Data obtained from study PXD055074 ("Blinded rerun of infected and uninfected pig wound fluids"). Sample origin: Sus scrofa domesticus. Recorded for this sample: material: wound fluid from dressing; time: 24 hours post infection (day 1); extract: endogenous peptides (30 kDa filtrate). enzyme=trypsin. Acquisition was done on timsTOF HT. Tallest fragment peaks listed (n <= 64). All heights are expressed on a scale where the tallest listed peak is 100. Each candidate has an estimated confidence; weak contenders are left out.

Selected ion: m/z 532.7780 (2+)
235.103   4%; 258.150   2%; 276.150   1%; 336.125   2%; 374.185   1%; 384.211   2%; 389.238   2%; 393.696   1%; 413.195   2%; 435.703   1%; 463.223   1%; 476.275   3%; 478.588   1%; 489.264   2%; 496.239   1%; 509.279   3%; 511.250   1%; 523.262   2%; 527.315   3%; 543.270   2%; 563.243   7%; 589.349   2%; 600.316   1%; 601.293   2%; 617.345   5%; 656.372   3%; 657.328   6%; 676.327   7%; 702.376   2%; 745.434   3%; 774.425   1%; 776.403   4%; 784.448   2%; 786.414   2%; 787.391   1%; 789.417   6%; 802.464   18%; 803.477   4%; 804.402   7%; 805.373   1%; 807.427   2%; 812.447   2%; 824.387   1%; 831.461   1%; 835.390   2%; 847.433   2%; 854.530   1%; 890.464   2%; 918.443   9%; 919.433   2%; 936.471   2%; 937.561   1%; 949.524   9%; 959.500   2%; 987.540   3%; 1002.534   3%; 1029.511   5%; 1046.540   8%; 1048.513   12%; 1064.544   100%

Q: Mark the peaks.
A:
m/z 276.150: y(2)
m/z 389.238: y(3)
m/z 617.345: y(5)
m/z 745.434: y(6)
m/z 802.464: y(7)
m/z 949.524: y(8)
m/z 563.243: b(5)
m/z 676.327: b(6)
m/z 789.417: b(7)
m/z 918.443: b(8)
m/z 258.150: y(2)-H2O
m/z 600.316: y(5)-NH3
m/z 784.448: y(7)-H2O
m/z 235.103: a(2)

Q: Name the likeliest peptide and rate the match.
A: DFGKDLIEK
Confidence: secure, 99%

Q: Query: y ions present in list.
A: y2, y3, y5, y6, y7 and y8.